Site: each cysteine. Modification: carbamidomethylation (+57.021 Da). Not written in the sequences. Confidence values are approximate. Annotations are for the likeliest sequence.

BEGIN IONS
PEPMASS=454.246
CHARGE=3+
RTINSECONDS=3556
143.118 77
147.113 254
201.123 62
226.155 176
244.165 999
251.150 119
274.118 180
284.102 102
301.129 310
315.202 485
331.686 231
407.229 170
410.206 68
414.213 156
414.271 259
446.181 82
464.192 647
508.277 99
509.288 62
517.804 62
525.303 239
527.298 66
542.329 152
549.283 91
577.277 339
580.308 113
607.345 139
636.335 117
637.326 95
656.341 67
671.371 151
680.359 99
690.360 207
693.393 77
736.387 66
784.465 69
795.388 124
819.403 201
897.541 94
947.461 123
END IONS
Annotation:
* 147.113 = y1
* 244.165 = y2
* 315.202 = y3
* 414.271 = y4
* 542.329 = y5
* 671.371 = y6
* 897.541 = y8
* 517.804 = y9(2+)
* 464.192 = b3
* 577.277 = b4
* 690.360 = b5
* 819.403 = b6
* 410.206 = b6(2+)
* 947.461 = b7
* 226.155 = y2-H2O
* 525.303 = y5-NH3
* 509.288 = y9-NH3(2+)
* 446.181 = b3-H2O
* 549.283 = a4
* 251.150 = internal HL
* 301.129 = internal YH
* 414.213 = internal YHL
* 527.298 = internal YHLL
Rank 1: YYHLLEQVAPK (near certain)
Formula: C65H97N15O17
Theoretical neutral mass: 1359.7187 Da
Intensity explained: 74%
Bond coverage: 9 of 10
Species: Homo sapiens
Neutral mass: 1359.716 Da
Order taken from the database: none

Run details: Species of origin: Homo sapiens. Recorded for this sample: strain: NB4; material: cells; medium: RPMI-1640; method: label-free nanoLC-MS/MS, Q Exactive, Top10 HCD. The data were collected using HCD fragmentation.